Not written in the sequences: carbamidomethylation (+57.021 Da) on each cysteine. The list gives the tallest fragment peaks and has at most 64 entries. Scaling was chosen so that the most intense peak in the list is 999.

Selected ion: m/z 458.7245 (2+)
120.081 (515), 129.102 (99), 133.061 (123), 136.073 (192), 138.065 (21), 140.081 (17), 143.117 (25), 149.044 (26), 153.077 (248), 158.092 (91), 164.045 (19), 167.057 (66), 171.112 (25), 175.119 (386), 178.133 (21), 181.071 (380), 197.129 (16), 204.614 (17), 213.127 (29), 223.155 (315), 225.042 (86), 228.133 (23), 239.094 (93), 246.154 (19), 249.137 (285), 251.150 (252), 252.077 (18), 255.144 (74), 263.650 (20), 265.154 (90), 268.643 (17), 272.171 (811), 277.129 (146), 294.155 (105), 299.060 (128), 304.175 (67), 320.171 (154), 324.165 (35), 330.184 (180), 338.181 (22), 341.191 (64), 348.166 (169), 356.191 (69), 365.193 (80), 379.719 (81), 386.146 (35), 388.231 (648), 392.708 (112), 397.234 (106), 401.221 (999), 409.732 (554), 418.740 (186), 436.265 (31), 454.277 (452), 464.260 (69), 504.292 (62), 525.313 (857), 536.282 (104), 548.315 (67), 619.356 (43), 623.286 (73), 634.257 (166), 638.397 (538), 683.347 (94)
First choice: HLNS[Phospho]LPR (very likely)
Modified residues: phosphorylation on S4 | Calculated monoisotopic mass: 915.4328 Da | Neutral mass: 915.434 Da | Order not fixed by the main ion series: H1-L2, S4-L5
Peaks accounted for:
158.09	y1-NH3
175.12	y1
223.16	a2
251.15	b2
255.14	y2-NH3
272.17	y2
348.17	b3-NH3
365.19	b3
409.73	p-H3PO4++
454.28	y4-H3PO4

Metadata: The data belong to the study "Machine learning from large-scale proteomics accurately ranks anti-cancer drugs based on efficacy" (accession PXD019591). Sample species: Homo sapiens. Sample conditions: material: cancer cell line. Digestion of the proteins employed trypsin. MS instrument: Q Exactive Plus.